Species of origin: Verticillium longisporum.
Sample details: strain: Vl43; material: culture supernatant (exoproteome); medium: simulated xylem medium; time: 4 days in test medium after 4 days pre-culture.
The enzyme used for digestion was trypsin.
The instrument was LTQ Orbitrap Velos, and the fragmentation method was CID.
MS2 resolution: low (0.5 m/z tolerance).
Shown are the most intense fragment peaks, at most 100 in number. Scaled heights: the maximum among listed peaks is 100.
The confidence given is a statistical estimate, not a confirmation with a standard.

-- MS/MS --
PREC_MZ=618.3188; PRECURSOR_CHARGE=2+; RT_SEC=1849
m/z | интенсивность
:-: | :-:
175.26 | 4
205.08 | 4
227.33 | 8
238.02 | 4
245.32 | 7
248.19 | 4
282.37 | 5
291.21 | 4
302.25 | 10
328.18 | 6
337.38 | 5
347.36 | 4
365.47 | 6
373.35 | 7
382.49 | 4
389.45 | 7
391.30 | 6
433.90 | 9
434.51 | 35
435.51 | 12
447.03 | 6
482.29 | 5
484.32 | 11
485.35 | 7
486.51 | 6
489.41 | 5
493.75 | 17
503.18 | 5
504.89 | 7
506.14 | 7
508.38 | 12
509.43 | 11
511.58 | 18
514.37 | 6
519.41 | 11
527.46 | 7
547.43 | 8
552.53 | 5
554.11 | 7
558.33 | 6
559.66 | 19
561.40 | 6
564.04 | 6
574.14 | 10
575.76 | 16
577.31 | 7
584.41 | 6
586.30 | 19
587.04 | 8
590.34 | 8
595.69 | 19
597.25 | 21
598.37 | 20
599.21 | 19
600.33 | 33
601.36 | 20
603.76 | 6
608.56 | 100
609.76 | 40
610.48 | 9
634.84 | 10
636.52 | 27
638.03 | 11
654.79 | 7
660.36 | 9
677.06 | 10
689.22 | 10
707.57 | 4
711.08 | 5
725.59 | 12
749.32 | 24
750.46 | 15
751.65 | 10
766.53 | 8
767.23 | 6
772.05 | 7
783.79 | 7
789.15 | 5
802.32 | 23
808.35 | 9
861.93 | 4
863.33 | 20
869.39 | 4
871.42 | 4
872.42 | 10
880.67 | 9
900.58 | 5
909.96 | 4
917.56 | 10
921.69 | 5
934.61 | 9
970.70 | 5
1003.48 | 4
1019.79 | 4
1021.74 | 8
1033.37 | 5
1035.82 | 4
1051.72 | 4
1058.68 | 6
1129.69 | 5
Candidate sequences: {"M(ox)GNQELISLSK": "99%"}
Mods: oxidation on M1
Monoisotopic mass: 1234.6227 Da
Mass error: +0.2 ppm
Share of listed intensity explained: 13%
Backbone bonds with an ion: 7 of 10
Neutral mass: 1234.623 Da
Labelled peaks: {"347.36": "y3", "434.51": "y4", "547.43": "y5", "660.36": "y6", "917.56": "y8", "205.08": "b2", "447.03": "b4", "689.22": "b6", "802.32": "b7", "871.42": "b8-H2O", "872.42": "b8-NH3", "291.21": "a3", "435.51": "y4 M+1"}